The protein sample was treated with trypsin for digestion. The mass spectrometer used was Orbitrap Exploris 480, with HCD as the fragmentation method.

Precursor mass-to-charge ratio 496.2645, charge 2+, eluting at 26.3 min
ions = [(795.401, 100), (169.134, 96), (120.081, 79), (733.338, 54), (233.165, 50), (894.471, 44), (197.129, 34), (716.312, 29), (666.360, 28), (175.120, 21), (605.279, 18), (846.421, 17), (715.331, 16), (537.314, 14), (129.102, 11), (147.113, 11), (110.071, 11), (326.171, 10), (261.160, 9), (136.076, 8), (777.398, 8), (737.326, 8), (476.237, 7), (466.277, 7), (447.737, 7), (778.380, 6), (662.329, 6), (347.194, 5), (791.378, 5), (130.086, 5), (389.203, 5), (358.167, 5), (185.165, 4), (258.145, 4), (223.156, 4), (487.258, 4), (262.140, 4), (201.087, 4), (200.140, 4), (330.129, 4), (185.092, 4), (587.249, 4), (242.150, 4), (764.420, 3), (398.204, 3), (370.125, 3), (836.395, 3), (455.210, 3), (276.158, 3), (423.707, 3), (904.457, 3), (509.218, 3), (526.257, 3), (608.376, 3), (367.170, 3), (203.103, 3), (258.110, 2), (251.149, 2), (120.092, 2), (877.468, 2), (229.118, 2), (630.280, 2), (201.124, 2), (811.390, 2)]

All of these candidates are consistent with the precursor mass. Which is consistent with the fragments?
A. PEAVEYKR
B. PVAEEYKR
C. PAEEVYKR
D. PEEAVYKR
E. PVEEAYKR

E (PVEEAYKR).

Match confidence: almost certain, 99%
Annotated peaks: 136.08 (imm(Y)), 169.13 (a2), 175.12 (y1), 197.13 (b2), 201.09 (EA internal), 201.12 (VE-CO internal), 229.12 (VE internal), 326.17 (b3), 330.13 (EEA internal), 389.20 (y6-H2O++), 398.20 (y6++), 447.74 (y7++), 455.21 (b4), 466.28 (y3), 487.26 (prec-H2O++), 526.26 (b5), 537.31 (y4), 666.36 (y5), 777.40 (y6-H2O), 778.38 (y6-NH3), 795.40 (y6), 894.47 (y7)